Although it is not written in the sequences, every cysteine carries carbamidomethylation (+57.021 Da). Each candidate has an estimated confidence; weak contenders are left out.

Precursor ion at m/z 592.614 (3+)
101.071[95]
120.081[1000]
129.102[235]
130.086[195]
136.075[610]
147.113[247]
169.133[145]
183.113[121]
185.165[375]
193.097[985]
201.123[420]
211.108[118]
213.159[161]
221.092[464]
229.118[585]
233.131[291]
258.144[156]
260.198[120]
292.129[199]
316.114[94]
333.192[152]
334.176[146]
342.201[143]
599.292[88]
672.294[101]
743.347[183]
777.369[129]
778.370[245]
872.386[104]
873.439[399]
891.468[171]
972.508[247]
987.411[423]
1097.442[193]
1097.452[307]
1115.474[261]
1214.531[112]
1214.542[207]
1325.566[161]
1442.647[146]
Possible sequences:
* GYIVEVQDEGSHEWK (0.99)
Elemental formula: C79H114N20O27 | Monoisotopic mass: 1774.8162 Da | Share of listed intensity explained: 68% | Cleavages seen: 11 of 14 | Protein match: Titin isoform X1 (ttn.1, A0AC58GHJ4) | Residues: 10017-10031 | Species: Danio rerio | Precursor neutral mass: 1774.820 Da
Interpreted peaks:
- immonium Q, 101.071
- y1-H2O, 129.102
- y1-NH3, 130.086
- immonium Y, 136.075
- y1, 147.113
- int IV-CO, 185.165
- a2, 193.097
- int VE-CO, 201.123
- int VE-H2O, 211.108
- int IV, 213.159
- b2, 221.092
- int VE, 229.118
- y2, 333.192
- b3, 334.176
- int IVE, 342.201
- y4, 599.292
- y11++, 672.294
- y6, 743.347
- y13++, 778.370
- y7, 872.386
- y8, 987.411
- y9-H2O, 1097.452
- y9, 1115.474
- y10, 1214.542
- y11-H2O, 1325.566
- y12, 1442.647

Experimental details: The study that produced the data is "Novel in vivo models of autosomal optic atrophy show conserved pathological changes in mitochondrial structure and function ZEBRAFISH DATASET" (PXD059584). Sample organism: Danio rerio. Recorded for this sample: material: larval heads. Enzymatic digestion was performed using trypsin. MS used: Q Exactive. The peak lists were processed by MaxQuant, which moves fragments of known charge to their 1+ m/z.